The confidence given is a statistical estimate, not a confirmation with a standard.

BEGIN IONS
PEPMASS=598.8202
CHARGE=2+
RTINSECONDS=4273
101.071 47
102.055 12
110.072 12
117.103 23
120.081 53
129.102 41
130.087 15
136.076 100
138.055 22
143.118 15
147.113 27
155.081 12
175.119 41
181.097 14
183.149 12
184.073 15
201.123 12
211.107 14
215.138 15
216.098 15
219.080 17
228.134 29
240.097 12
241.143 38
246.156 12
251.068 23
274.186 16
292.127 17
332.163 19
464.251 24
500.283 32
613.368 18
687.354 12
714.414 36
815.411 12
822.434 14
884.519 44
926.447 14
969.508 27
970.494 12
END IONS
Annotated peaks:
m/z 147.113: y_1 +K
m/z 464.251: y_4 +GPY
m/z 822.434: y_8
m/z 969.508: y_9 +F
m/z 228.134: b_2 +VQ
m/z 129.102: y_1-18
m/z 130.087: y_1-17
m/z 211.107: b_2-17
m/z 101.071: immonium Q
m/z 120.081: immonium F
m/z 136.076: immonium Y
Likeliest peptide: VQFSSALGPYK
Reliability: 90%
PTMs: none
Molecular formula: C56H85N13O16
Monoisotopic mass: 1195.6237 Da
Bonds covered: 4 of 10
Protein match: Glutamate dehydrogenase (D9Q98_001794, A0A9D4Z048)
Organism: Chlorella vulgaris
Neutral mass: 1195.626 Da

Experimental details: Organism(s): Chlorella vulgaris. Sample details: material: whole cells; treatment: spark discharge; extract: pellet; time: directly processed. The protease here was trypsin. Mass spectrometer: Q Exactive. Fragmentation method: HCD.